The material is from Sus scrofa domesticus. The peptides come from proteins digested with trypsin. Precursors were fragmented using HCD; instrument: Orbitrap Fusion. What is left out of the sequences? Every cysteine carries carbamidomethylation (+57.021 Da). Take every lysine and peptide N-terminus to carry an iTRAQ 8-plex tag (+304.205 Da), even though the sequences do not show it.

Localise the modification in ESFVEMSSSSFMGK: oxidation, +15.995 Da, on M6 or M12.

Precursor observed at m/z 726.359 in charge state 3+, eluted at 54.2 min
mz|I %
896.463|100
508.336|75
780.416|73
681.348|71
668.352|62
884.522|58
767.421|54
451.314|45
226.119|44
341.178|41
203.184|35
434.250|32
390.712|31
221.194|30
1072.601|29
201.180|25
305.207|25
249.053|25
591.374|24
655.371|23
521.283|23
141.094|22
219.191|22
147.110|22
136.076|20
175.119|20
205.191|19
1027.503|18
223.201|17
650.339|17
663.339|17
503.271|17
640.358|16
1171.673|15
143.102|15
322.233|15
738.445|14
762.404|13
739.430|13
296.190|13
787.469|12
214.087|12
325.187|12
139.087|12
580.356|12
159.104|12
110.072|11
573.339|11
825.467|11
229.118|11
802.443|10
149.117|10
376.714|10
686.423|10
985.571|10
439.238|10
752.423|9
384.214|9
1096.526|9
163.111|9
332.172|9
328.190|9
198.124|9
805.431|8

The residue carrying it is M12: ESFVEMSSSSFM[Oxidation]GK. Putting the modification on M12 matches y_3 at 655.371, y_4 at 802.443 and b_6 at 1027.503; putting it on M6 does not.

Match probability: 99%
Annotated peaks: y_1 at 451.314, y_2 at 508.336, y_3 at 655.371, y_3²⁺ at 328.190, y_4 at 802.443, b_1 at 434.250, b_2 at 521.283, b_3 at 668.352, b_4 at 767.421, b_5 at 896.463, b_6 at 1027.503, y_3-CH4SO at 591.374, y_3-CH4SO²⁺ at 296.190, y_4-CH4SO at 738.445, y_5-CH4SO at 825.467, b_2-H2O at 503.271, b_3-H2O at 650.339, b_7-H2O at 1096.526, a_3 at 640.358, a_4 at 739.430